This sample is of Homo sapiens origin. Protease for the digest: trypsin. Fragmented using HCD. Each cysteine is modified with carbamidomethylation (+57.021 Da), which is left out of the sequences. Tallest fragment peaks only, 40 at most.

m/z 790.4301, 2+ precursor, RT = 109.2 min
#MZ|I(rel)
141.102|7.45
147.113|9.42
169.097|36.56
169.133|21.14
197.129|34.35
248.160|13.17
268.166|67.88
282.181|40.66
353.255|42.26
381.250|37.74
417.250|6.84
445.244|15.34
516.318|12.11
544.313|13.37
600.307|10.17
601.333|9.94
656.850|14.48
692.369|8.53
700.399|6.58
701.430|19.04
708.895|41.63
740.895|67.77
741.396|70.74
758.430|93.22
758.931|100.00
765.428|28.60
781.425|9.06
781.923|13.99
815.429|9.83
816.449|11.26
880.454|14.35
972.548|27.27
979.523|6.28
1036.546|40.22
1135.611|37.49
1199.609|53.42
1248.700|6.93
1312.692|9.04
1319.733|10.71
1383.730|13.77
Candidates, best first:
* VPAIYGVDTRM(+15.99)LTK: 99%
Monoisotopic mass: 1578.8440 Da | Protein: Carbamoyl-phosphate synthase [ammonia], mitochondrial (CPS1, P31327) | Position in protein: 158-171 | Order not fixed by the main ion series: T9-L12
Peak labels:
* 141.102 = int. PA-CO
* 147.113 = y1
* 169.097 = int. PA
* 169.133 = a2
* 197.129 = b2
* 248.160 = y2
* 268.166 = b3
* 282.181 = int. PAI
* 353.255 = a4
* 381.250 = b4
* 445.244 = int. PAIY
* 516.318 = a5
* 544.313 = b5
* 600.307 = y10++
* 601.333 = b6
* 656.850 = y11++
* 692.369 = y12++
* 700.399 = b7
* 701.430 = y6-CH4SO
* 708.895 = y13-CH4SO++
* 740.895 = y13++
* 741.396 = y13++ iso1
* 758.430 = prec-CH4SO++
* 758.931 = prec-CH4SO++ iso1
* 765.428 = y6
* 781.425 = prec-H2O++
* 781.923 = prec-NH3++
* 815.429 = b8
* 880.454 = y7
* 972.548 = y9-CH4SO
* 979.523 = y8
* 1036.546 = y9
* 1135.611 = y10-CH4SO
* 1199.609 = y10
* 1248.700 = y11-CH4SO
* 1312.692 = y11
* 1319.733 = y12-CH4SO
* 1383.730 = y12